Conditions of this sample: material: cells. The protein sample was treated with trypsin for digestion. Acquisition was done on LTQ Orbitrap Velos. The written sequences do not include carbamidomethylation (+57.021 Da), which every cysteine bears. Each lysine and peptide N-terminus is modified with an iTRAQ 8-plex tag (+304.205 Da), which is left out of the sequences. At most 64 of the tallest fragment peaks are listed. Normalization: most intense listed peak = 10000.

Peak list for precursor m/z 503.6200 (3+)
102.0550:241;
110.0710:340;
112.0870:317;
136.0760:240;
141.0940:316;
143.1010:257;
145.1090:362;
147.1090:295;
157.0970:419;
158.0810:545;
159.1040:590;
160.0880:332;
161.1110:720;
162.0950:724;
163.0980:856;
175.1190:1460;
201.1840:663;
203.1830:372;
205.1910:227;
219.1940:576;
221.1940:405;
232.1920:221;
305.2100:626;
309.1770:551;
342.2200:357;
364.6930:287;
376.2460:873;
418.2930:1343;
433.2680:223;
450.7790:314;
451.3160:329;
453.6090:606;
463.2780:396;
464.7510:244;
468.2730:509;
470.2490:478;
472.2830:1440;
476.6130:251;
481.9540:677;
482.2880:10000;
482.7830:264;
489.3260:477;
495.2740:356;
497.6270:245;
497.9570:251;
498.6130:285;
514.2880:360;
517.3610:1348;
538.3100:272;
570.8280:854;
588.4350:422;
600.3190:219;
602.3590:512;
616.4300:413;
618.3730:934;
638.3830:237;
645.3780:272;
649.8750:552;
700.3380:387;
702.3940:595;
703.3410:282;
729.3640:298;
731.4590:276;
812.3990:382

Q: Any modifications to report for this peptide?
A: Yes, this peptide carries oxidation on M4.

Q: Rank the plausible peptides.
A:
#1 LVVM(+15.99)ENTARR, 0.99

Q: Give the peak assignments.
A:
mz,ion
102.06,immonium E
112.09,immonium R-NH3
175.12,y1+
305.21,whole tag
309.18,y5++
364.69,y6-H2O++
418.29,b1+
482.29,precursor-CH4SO+++
517.36,b2+
588.44,a3+
600.32,y5-NH3+
616.43,b3+
729.36,y6-NH3+